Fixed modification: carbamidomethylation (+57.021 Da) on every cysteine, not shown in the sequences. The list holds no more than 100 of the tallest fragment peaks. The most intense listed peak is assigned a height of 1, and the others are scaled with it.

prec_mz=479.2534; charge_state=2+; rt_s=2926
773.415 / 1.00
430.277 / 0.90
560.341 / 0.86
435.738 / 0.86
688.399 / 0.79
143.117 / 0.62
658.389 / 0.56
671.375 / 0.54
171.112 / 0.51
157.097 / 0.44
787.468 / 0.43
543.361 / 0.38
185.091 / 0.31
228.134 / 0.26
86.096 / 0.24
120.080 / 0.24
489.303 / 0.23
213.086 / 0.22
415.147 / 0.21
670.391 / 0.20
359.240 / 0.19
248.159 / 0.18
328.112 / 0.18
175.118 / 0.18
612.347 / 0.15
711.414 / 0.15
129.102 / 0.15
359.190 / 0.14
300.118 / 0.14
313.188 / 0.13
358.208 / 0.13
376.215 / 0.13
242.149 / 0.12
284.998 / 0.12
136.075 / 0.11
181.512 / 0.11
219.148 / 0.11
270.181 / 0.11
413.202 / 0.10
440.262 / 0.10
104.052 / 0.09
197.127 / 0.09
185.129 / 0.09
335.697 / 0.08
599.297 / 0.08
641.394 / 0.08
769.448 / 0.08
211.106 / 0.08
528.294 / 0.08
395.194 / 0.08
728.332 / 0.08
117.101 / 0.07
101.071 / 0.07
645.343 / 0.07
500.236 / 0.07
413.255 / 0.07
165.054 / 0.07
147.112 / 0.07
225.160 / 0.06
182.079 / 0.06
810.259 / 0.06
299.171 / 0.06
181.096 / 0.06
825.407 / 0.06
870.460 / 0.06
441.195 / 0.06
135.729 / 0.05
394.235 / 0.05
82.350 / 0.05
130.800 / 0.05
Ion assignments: 773.415: y7, 430.277: y4, 435.738: y8++, 658.389: y6, 157.097: a2, 543.361: y5, 185.091: b2, 86.096: Imm-L/I, 415.147: b4, 359.240: y3, 328.112: int. PDD, 175.118: y1, 300.118: b3, 413.255: y4-NH3, 870.460: y8, 441.195: int. PDDI
Likeliest peptide: SPDDIAALR
Assignment confidence: 99%
Modified residues: none | Precursor error: -0.5 ppm | Share of listed intensity explained: 39% | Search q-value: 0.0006 | Source protein: Leucine--tRNA ligase, cytoplasmic (LARS1, Q9P2J5) | Protein positions: 396-404 | Organism: Homo sapiens | Cleavage: one end was not made by the enzyme | Residues the ladder does not order: A7-L8

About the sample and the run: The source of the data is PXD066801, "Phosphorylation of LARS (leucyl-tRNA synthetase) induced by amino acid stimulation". The sample under study is from Homo sapiens. Recorded for this sample: strain: HEK293T; material: cells; genotype: overexpression of FLAG-tagged LARS; extract: anti-FLAG affinity purification, in-gel digest of LARS band. enzyme=trypsin. The instrument in this experiment was Orbitrap Eclipse.